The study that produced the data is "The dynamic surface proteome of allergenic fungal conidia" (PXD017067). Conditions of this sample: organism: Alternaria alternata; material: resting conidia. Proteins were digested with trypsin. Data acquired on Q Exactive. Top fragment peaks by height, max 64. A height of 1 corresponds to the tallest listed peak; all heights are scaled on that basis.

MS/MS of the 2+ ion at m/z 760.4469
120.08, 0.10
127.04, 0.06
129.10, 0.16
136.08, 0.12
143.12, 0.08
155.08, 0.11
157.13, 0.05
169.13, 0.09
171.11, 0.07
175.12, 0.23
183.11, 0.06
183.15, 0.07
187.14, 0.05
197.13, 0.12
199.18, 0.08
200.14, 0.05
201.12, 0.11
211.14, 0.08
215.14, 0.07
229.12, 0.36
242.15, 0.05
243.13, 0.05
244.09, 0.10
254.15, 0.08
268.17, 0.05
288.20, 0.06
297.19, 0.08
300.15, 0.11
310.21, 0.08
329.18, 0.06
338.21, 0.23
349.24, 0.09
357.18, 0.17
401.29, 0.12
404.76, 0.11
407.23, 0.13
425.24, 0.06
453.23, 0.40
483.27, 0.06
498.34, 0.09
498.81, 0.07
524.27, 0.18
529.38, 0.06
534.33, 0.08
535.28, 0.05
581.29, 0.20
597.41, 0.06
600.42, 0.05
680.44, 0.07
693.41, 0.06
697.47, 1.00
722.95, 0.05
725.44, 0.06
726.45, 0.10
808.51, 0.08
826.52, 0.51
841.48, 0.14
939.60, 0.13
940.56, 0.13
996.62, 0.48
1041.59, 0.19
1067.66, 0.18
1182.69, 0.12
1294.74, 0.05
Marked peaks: 697.47 [y6], 826.52 [y7], 996.62 [y9], 453.23 [b4], 229.12 [internal LD], 338.21 [b3], 175.12 [y1], 581.29 [b6], 524.27 [b5], 1067.66 [y10], 357.18 [internal LDAG], 939.60 [y8], 197.13 [a2], 401.29 [y3], 1182.69 [y11], 300.15 [internal LDA], 404.76 [y7-H2O++], 201.12 [internal LD-CO], 244.09 [internal DAG], 534.33 [y10++], 808.51 [y7-H2O], 143.12 [internal GI-CO], 297.19 [internal PAK], 310.21 [a3], 498.81 [y9++], 680.44 [y6-NH3], 171.11 [internal GI], 215.14 [internal IE-CO], 288.20 [y2], 529.38 [y4], 425.24 [a4], 242.15 [internal AGI], 243.13 [internal IE], 200.14 [internal AK], 600.42 [y5]
Possible peptides:
* [Gln->pyro-Glu]-QILDAGIEPAKLIR: 0.99
Modifications: cyclisation to pyroglutamate on the N-terminus
Mass error: +1.5 ppm
Intensity explained: 70%
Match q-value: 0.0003
Residues whose order the peaks leave open: Q1-L3